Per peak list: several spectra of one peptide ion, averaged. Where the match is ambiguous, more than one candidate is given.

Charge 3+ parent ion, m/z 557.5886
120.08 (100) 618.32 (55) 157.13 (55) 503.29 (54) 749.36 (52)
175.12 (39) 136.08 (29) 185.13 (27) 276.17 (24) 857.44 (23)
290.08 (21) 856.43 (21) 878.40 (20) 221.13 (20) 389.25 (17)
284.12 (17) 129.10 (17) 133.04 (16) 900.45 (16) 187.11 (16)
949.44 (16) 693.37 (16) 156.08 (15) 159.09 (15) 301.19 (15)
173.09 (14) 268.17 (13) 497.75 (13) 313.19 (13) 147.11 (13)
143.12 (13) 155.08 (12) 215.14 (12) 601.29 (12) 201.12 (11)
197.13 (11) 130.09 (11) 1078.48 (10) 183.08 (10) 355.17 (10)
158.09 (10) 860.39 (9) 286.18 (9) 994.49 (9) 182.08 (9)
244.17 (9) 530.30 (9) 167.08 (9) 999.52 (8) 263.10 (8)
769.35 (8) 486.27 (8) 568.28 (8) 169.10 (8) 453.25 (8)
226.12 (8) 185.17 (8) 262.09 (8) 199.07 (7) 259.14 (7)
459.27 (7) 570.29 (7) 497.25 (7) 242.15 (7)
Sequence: ALTFC[+57.0215]EAEMDNLTR
How sure: 0.99
Also possible: n/a
Modified residues: carbamidomethylation on C5
Molecular formula: C69H111N19O25S2
Matched intensity: 56%
Backbone bonds with an ion: 11 of 13
Organism: Escherichia coli
Matched peaks: imm F = 120.08, imm C(cam) = 133.04, a2 = 157.13, y1-17 = 158.09, y1 = 175.12, b2 = 185.13, internal LT-18 = 197.13, internal LT = 215.14, y2-17 = 259.14, internal C[+57.0215]E-28 = 262.09, b3-18 = 268.17, y2 = 276.17, b3 = 286.18, internal C[+57.0215]E = 290.08, y3 = 389.25, y4-17 = 486.27, y4 = 503.29, y5-17 = 601.29, y5 = 618.32, y6 = 749.36, y7-18 = 860.39, y7 = 878.40, y8 = 949.44, y9 = 1078.48

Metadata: Sample source (organism): Escherichia coli. Fragmentation type: HCD.